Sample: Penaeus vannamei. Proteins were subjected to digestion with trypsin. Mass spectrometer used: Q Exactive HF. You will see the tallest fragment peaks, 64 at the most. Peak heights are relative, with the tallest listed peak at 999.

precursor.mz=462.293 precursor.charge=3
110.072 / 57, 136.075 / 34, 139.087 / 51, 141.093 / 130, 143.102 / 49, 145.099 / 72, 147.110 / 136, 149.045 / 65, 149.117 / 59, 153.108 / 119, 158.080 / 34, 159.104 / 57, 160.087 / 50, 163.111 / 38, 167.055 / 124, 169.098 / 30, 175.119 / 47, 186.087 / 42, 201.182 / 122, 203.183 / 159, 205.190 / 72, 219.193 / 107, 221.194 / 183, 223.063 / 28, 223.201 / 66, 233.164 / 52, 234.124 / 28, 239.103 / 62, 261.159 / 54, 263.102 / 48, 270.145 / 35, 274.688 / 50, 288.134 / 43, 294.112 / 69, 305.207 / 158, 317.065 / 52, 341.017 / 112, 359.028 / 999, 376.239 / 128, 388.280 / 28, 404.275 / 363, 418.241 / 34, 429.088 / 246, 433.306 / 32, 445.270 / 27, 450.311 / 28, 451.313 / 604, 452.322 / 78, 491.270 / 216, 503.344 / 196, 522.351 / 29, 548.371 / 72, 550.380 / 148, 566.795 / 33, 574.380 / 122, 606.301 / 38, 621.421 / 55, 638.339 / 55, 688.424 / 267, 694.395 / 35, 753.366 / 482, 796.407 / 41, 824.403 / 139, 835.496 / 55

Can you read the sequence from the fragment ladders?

The precursor's neutral mass is 1383.857 Da, given m/z 462.293 and charge 3+.

b ions read from the N-terminal end; the starting point is a proton (1.007):
b1 404.275: +403.268 = V with the terminal +304.21
b2 503.344: +99.069 = V
b3 574.380: +71.036 = A
b4 688.424: +114.044 = N
b5 835.496: +147.072 = F
Spacing between the final b ion and MH+ minus water: 531.36 = a gap consistent with K(+304.21) + V

So far the sequence reads [iTRAQ8plex]-VVANF{531.36}, with masses in place of the unread parts.

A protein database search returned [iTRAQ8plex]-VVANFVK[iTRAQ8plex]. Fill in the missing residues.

- VK[iTRAQ8plex]: calculated 531.369, observed 531.36
The whole peptide comes to 1383.870 Da, against 1383.857 measured.

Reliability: 0.90
Assigned peaks: 305.207 = cleaved tag, 404.275 = b1, 433.306 = y1-H2O, 451.313 = y1, 503.344 = b2, 550.380 = y2, 574.380 = b3, 688.424 = b4, 835.496 = b5